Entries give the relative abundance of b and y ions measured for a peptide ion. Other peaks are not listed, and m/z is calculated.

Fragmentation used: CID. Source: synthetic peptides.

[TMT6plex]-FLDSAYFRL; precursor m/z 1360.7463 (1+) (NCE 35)
490.323|30 "b2"
598.335|30 "y4"
605.350|210 "b3"
669.372|30 "y5"
692.382|80 "b4"
756.404|1000 "y6"
763.419|130 "b5"
871.431|40 "y7"
926.482|140 "b6"
1073.551|100 "b7"
1229.652|60 "b8"

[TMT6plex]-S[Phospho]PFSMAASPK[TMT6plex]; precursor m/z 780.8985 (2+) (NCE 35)
376.276|350 "y1"
397.169|490 "b1"
460.757|20 "y7^2+"
473.328|640 "y2"
534.292|10 "y8^2+"
560.361|240 "y3"
582.818|30 "y9^2+"
631.398|190 "y4"
641.290|160 "b3"
702.435|430 "y5"
728.322|50 "b4"
833.475|230 "y6"
859.362|110 "b5"
920.507|160 "y7"
930.399|170 "b6"
1001.436|180 "b7"
1067.576|40 "y8"
1088.469|90 "b8"
1164.628|1000 "y9"
1185.521|60 "b9"

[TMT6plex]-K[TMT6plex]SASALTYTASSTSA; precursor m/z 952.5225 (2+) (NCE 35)
452.199|131 "y5"
523.236|16 "y6"
559.353|394 "b7^2+"
587.428|82 "b1"
624.284|33 "y7"
640.884|443 "b8^2+"
674.460|49 "b2"
691.408|1000 "b9^2+"
726.927|820 "b10^2+"
745.497|98 "b3"
770.443|820 "b11^2+"
787.347|66 "y8"
813.959|295 "b12^2+"
832.529|115 "b4"
864.483|246 "b13^2+"
888.395|16 "y9"
903.566|246 "b5"
907.999|377 "b14^2+"
1016.650|443 "b6"
1117.698|361 "b7"
1280.761|295 "b8"
1381.809|213 "b9"
1452.846|148 "b10"
1539.878|66 "b11"
1626.910|16 "b12"

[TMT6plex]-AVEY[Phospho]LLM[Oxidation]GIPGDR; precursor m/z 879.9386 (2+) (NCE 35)
301.207|90 "b1"
347.167|20 "y3"
400.276|180 "b2"
444.220|1000 "y4"
529.318|120 "b3"
557.304|60 "y5"
614.326|230 "y6"
615.783|90 "y10^2+"
729.839|20 "y12^2+"
761.361|100 "y7"
772.348|100 "b4"
885.432|90 "b5"
987.529|60 "y9"
998.516|240 "b6"
1145.552|160 "b7"
1202.573|100 "b8"
1230.559|80 "y10"
1315.657|820 "b9"
1359.601|100 "y11"
1412.710|20 "b10"
1458.670|80 "y12"
1469.731|10 "b11"
1584.758|120 "b12"

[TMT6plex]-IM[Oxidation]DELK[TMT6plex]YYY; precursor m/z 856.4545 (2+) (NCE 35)
343.254|180 "b1"
345.145|10 "y2"
489.779|10 "y5^2+"
490.290|40 "b2"
508.208|30 "y3"
602.854|280 "b6^2+"
605.317|480 "b3"
684.386|550 "b7^2+"
734.359|810 "b4"
765.918|640 "b8^2+"
847.443|190 "b5"
865.466|140 "y4"
978.550|220 "y5"
1107.592|1000 "y6"
1204.701|50 "b6"
1222.619|130 "y7"
1369.655|120 "y8"

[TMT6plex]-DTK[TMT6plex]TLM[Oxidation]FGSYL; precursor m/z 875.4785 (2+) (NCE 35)
295.165|30 "y2"
345.197|200 "b1"
439.219|20 "y4"
446.245|20 "b2"
509.321|230 "b5^2+"
582.839|310 "b6^2+"
586.287|50 "y5"
652.860|370 "y9^2+"
656.373|230 "b7^2+"
684.883|360 "b8^2+"
703.384|100 "y10^2+"
728.400|840 "b9^2+"
733.323|40 "y6"
803.503|100 "b3"
809.931|1000 "b10^2+"
846.407|50 "y7"
904.550|80 "b4"
947.454|10 "y8"
1017.634|240 "b5"
1164.670|120 "b6"
1304.712|40 "y9"
1311.738|30 "b7"
1405.760|170 "y10"
1455.792|10 "b9"

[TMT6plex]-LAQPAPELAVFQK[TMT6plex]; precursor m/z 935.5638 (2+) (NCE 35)
343.254|200 "b1"
376.276|180 "y1"
414.291|280 "b2"
467.800|10 "y6^2+"
504.334|120 "y2"
542.350|730 "b3"
580.847|30 "y8^2+"
616.366|20 "y9^2+"
639.403|70 "b4"
651.403|340 "y3"
664.892|20 "y10^2+"
710.440|260 "b5"
728.922|20 "y11^2+"
750.471|120 "y4"
764.440|20 "y12^2+"
807.493|30 "b6"
821.508|190 "y5"
1049.619|60 "b8"
1063.635|10 "y7"
1120.656|80 "b9"
1160.688|430 "y8"
1219.725|130 "b10"
1231.725|140 "y9"
1328.778|1000 "y10"
1366.793|60 "b11"
1456.836|40 "y11"
1494.852|60 "b12"
1527.873|150 "y12"

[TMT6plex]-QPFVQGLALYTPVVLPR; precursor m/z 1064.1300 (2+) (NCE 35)
358.229|290 "b1"
385.256|30 "y3"
455.282|10 "b2"
484.324|60 "y4"
529.324|30 "y9^2+"
583.393|10 "y5"
602.350|150 "b3"
649.895|30 "y12^2+"
680.445|270 "y6"
701.418|180 "b4"
713.924|90 "y13^2+"
763.459|70 "y14^2+"
781.493|220 "y7"
829.477|240 "b5"
836.993|40 "y15^2+"
885.519|90 "y16^2+"
886.498|140 "b6"
944.556|270 "y8"
999.582|370 "b7"
1057.641|190 "y9"
1070.620|180 "b8"
1128.678|400 "y10"
1183.704|230 "b9"
1241.762|80 "y11"
1298.783|410 "y12"
1346.767|140 "b10"
1426.842|330 "y13"
1447.815|170 "b11"
1525.910|270 "y14"
1544.867|20 "b12"
1643.936|70 "b13"
1672.979|40 "y15"
1770.031|1000 "y16"
1856.088|40 "b15"
1953.141|30 "b16"

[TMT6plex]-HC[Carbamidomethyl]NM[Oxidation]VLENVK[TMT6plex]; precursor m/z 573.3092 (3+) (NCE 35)
321.155|40 "b3^2+"
359.718|20 "y4^2+"
367.229|30 "b1"
376.276|770 "y1"
394.673|400 "b4^2+"
416.260|40 "y5^2+"
444.207|920 "b5^2+"
465.795|20 "y6^2+"
475.344|180 "y2"
500.749|660 "b6^2+"
527.260|60 "b2"
539.312|40 "y7^2+"
565.270|500 "b7^2+"
589.387|400 "y3"
622.292|520 "b8^2+"
641.303|40 "b3"
671.826|1000 "b9^2+"
676.349|40 "y9^2+"
718.430|360 "y4"
788.338|30 "b4"
831.514|180 "y5"
887.406|70 "b5"
930.582|10 "y6"
1000.491|30 "b6"

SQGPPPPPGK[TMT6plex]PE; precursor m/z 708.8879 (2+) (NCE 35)
245.113|10 "y2"
273.119|10 "b3"
370.172|20 "b4"
427.253|60 "y6^2+"
467.225|40 "b5"
475.779|220 "y7^2+"
524.305|510 "y8^2+"
564.278|40 "b6"
572.832|1000 "y9^2+"
586.835|200 "b10^2+"
601.343|580 "y10^2+"
602.371|270 "y3"
635.361|250 "b11^2+"
659.393|90 "y4"
661.330|30 "b7"
665.372|90 "y11^2+"
756.445|70 "y5"
853.498|150 "y6"
950.551|260 "y7"
1047.604|220 "y8"
1144.656|20 "y9"
1172.662|20 "b10"
1201.678|20 "y10"

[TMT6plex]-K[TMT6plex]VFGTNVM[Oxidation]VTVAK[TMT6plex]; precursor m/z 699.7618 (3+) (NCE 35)
294.218|10 "b1^2+"
343.752|30 "b2^2+"
376.276|220 "y1"
417.286|40 "b3^2+"
445.797|50 "b4^2+"
447.313|830 "y2"
496.321|70 "b5^2+"
546.381|420 "y3"
553.342|610 "b6^2+"
587.428|50 "b1"
602.876|610 "b7^2+"
647.429|810 "y4"
676.394|1000 "b8^2+"
686.497|50 "b2"
725.928|680 "b9^2+"
746.497|400 "y5"
755.929|20 "y12^2+"
776.452|530 "b10^2+"
825.986|240 "b11^2+"
833.565|30 "b3"
861.505|220 "b12^2+"
890.586|30 "b4"
893.533|190 "y6"
991.634|30 "b5"
992.601|50 "y7"
1105.677|70 "b6"
1106.644|40 "y8"
1204.745|60 "b7"
1351.781|10 "b8"

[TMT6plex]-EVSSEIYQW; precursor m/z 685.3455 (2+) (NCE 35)
205.097|30 "y1"
333.156|130 "y2"
359.213|20 "b1"
458.281|60 "b2"
496.219|220 "y3"
545.313|40 "b3"
609.303|60 "y4"
632.345|70 "b4"
761.388|150 "b5"
825.378|10 "y6"
874.472|1000 "b6"
912.410|10 "y7"
1011.478|20 "y8"
1037.535|340 "b7"
1165.594|240 "b8"

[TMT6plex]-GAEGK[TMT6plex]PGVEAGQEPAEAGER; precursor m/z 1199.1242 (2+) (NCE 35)
358.229|20 "b2"
432.220|130 "y4"
487.271|120 "b3"
544.293|40 "b4"
561.263|90 "y5"
729.353|510 "y7"
770.430|30 "b12^2+"
834.951|80 "b13^2+"
858.395|60 "y8"
883.478|40 "b14^2+"
901.551|730 "b5"
918.996|40 "b15^2+"
927.481|50 "y16^2+"
955.992|150 "y17^2+"
983.518|40 "b16^2+"
986.454|20 "y9"
998.604|20 "b6"
1019.036|50 "b17^2+"
1020.513|40 "y18^2+"
1043.475|160 "y10"
1047.547|10 "b18^2+"
1055.625|110 "b7"
1056.032|40 "y19^2+"
1112.068|90 "b19^2+"
1114.512|340 "y11"
1154.693|200 "b8"
1243.555|140 "y12"
1283.736|240 "b9"
1342.623|10 "y13"
1354.773|90 "b10"
1399.645|30 "y14"
1411.795|40 "b11"
1496.698|1000 "y15"
1539.853|90 "b12"
1668.896|410 "b13"
1836.986|30 "b15"
1910.977|100 "y17"
1966.028|100 "b16"

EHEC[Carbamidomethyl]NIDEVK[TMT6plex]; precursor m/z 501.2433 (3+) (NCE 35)
238.176|60 "y2^2+"
302.697|30 "y3^2+"
335.616|10 "b5^2+"
360.210|120 "y4^2+"
376.276|1000 "y1"
392.158|90 "b6^2+"
416.753|20 "y5^2+"
449.672|190 "b7^2+"
473.774|30 "y6^2+"
475.344|320 "y2"
514.193|260 "b8^2+"
553.789|10 "y7^2+"
556.182|110 "b4"
563.727|690 "b9^2+"
604.387|120 "y3"
618.311|10 "y8^2+"
670.225|40 "b5"
686.840|80 "y9^2+"
719.414|110 "y4"
783.309|100 "b6"
898.336|50 "b7"
1027.379|100 "b8"